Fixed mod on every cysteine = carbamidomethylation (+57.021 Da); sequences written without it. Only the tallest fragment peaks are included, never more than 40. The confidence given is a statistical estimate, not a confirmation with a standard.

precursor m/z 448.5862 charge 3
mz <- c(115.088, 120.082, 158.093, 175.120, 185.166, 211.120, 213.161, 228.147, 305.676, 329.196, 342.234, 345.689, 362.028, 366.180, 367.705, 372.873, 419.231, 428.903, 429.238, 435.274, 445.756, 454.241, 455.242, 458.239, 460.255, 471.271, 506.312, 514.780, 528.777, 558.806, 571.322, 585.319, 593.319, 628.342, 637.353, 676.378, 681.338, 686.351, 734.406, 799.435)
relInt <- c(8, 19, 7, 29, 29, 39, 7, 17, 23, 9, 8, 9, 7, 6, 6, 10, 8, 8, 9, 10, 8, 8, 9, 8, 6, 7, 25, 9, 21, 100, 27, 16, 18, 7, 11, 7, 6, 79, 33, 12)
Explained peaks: y1+ (175.120) | y3+ (435.274) | y4+ (506.312) | y5+ (637.353) | y6+ (734.406) | y6++ (367.705) | y7++ (445.756) | y9++ (558.806) | y9+++ (372.873) | b2+ (228.147) | b4+ (454.241) | b5++ (305.676) | b8++ (455.242) | b9++ (528.777) | b10++ (585.319) | y1-NH3+ (158.093) | y10-NH3++ (628.342) | b2-NH3+ (211.120) | b5-NH3+ (593.319) | b6-NH3++ (345.689) | Imm-F (120.082)
Match: ARPERPMAFLR
Posterior probability: 0.99
Calculated mass: 1342.7292 Da
Error: +5.6 ppm
Intensity explained: 62%
Protein's organism: Homo sapiens
Precursor neutral mass: 1342.737 Da

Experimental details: The sample was taken from Homo sapiens. For these spectra the fragmentation method was HCD.